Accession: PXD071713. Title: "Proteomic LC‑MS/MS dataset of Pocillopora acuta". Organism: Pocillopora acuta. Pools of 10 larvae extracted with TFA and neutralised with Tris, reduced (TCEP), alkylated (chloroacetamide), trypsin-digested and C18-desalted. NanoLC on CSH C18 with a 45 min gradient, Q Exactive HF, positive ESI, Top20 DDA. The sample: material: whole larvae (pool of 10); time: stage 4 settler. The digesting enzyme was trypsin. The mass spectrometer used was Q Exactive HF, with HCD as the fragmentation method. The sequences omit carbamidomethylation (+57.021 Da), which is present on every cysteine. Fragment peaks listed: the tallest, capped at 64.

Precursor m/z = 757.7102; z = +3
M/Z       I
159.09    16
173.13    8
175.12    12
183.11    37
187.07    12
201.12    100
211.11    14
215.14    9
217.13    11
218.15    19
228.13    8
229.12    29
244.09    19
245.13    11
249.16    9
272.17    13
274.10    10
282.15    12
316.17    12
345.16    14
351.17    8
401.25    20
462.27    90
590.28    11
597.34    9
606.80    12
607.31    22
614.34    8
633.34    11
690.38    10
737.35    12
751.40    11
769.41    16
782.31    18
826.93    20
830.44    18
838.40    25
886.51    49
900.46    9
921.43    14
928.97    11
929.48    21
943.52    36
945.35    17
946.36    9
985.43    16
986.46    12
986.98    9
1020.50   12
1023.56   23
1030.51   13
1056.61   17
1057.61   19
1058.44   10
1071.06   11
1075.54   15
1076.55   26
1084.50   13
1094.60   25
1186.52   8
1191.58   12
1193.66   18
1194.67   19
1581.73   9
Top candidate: EVADGFDGTWVAHPDLVPFAK
Match probability: 99%
Modifications: none
Elemental formula: C106H151N25O31
Explained intensity: 55%
Bonds covered: 13 of 20
Order not fixed by the main ion series: E1-V2, A3-D4, G8-T9, P14-V17, A20-K21
Assigned peaks:
y2+ +AK	218.15
y3++ +F	183.11
y4+ +P	462.27
y8+	886.51
y9+ +H	1023.56
y10+ +A	1094.60
y11+ +V	1193.66
y11++	597.34
y12++ +W	690.38
y14++ +GT	769.41
y15++ +D	826.93
y16++ +F	900.46
y17++ +G	928.97
b2+ +EV	229.12
b2-H2O+	211.11
b3-H2O+	282.15
a2+	201.12
internal-AD	187.07
internal-PF-CO	217.13
internal-ADG	244.09
internal-PF	245.13
internal-DGT	274.10
internal-PFA	316.17
internal-GTW	345.16
immonium W	159.09
y17++ M+1	929.48
y11+ M+1	1194.67